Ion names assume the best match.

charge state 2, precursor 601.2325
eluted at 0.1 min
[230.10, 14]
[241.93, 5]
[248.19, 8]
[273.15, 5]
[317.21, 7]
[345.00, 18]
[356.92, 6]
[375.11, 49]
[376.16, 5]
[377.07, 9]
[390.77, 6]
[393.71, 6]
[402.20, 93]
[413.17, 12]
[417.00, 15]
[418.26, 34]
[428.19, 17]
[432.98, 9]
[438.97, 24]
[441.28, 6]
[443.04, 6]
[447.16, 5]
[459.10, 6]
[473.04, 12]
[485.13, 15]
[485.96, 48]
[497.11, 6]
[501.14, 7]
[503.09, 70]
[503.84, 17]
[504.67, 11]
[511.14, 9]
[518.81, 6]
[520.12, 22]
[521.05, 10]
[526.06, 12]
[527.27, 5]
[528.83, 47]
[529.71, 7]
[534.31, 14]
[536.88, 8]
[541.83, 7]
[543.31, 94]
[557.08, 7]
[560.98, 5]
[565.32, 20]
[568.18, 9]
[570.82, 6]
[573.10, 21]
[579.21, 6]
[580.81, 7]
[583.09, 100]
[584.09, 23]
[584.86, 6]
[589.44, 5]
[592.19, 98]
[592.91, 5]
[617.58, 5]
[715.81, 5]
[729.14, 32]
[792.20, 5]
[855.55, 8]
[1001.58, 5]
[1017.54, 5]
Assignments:
473.04 y4
485.96 b4
543.31 b5 +G
729.14 b7 +GE
375.11 y4-H3PO4
503.84 y5-H3PO4
560.98 y6-H3PO4
273.15 a1
592.19 p-H2O++
376.16 y4-H3PO4 isotope
Shortlist: {"[+229.1629]-AGGAGGEGS[+79.9663]DD": "99%"}
PTMs: a TMT 6/10/11-plex tag on the N-terminus and phosphorylation on S9
Chemical formula: C40[13C]4H70N12[15N]O24P
Explained intensity: 31%
Organism: Mus musculus
Precursor neutral mass: 1200.450 Da
Residues the ladder does not order: A1-A4, G6-E7, G8-D11

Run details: Taxonomy: Mus musculus. Recorded for this sample: strain: Collaborative Cross strains (mixed in multiplex); material: liver; treatment: fasted 6 hours; extract: Fe-NTA phosphopeptide enrichment; multiplexed samples: male and female mice of 58 Collaborative Cross strains plus pooled reference. The enzyme used for digestion was trypsin. How were the ions fragmented? By CID. Fragment m/z values are accurate only to about 0.5.